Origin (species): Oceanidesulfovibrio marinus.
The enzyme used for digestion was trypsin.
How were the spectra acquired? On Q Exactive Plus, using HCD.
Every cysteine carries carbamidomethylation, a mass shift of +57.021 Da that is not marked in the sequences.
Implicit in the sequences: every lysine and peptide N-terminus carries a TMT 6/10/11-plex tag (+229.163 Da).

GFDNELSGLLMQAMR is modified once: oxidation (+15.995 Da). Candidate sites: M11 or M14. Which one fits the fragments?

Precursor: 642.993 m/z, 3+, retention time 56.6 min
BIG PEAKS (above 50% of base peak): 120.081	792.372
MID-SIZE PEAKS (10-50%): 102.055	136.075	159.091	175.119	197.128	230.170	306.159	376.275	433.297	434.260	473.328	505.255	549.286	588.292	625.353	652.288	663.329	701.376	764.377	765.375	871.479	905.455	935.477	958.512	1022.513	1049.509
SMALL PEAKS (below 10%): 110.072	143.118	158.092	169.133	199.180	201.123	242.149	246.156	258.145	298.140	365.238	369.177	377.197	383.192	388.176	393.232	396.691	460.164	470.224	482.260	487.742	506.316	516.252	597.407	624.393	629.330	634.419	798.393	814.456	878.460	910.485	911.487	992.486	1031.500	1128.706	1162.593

Assigned site M11: GFDNELSGLLM[Oxidation]QAMR. Fits M11, not M14: y2 at 306.159, y3 at 377.197 and y4 at 505.255.

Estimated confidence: 99%
Identified fragments:
792.372  b5
120.081  immonium F
230.170  tag ion
175.119  y1
663.329  b4
958.512  y9-CH4SO
765.375  y6
1022.513  y9
549.286  b3
652.288  y5
102.055  immonium E
701.376  y6-CH4SO
588.292  y5-CH4SO
764.377  a5
1049.509  b8
871.479  y8-CH4SO
505.255  y4
306.159  y2
434.260  b2
935.477  y8
905.455  b6
377.197  y3
258.145  int LSG
383.192  y6^2
1162.593  b9
201.123  int LS
878.460  y7
1031.500  b8-H2O
992.486  b7
814.456  y7-CH4SO
158.092  y1-NH3